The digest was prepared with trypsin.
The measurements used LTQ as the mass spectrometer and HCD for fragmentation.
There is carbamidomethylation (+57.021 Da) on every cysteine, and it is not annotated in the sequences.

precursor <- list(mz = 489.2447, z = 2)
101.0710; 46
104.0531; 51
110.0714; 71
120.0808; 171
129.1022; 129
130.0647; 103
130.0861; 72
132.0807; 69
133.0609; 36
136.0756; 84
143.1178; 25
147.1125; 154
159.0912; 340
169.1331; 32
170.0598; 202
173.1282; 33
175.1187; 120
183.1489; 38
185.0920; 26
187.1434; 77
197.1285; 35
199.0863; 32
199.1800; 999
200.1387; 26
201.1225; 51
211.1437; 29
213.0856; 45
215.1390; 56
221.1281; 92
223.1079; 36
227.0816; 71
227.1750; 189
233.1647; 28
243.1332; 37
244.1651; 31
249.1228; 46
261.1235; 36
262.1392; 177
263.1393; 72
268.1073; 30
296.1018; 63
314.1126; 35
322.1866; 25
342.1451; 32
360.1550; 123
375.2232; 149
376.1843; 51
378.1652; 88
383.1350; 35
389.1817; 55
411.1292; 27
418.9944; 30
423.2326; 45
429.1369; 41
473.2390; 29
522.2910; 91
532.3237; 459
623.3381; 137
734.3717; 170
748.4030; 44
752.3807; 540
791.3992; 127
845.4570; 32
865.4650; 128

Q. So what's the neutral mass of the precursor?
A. Using (m/z − 1.00728) × 2, the mass is 976.475 Da.

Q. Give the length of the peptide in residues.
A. Length: 8 residues.

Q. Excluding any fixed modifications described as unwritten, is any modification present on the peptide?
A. No, nothing to report.

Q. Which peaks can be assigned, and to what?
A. y4 at 532.32; immonium W at 159.09; immonium F at 120.08; y7 at 791.40; y1 at 175.12; internal DPLF at 473.24; y2 at 322.19

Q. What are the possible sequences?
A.
  WGSDPLFR: 99%
Another precursor seems to contribute: LIETFLDK/2 at m/z 489.78, with y1 at 147.11; b2 at 227.18; y2 at 262.14; y3 at 375.22; y4 at 522.29; y5 at 623.34; y6 at 752.38; y7 at 865.47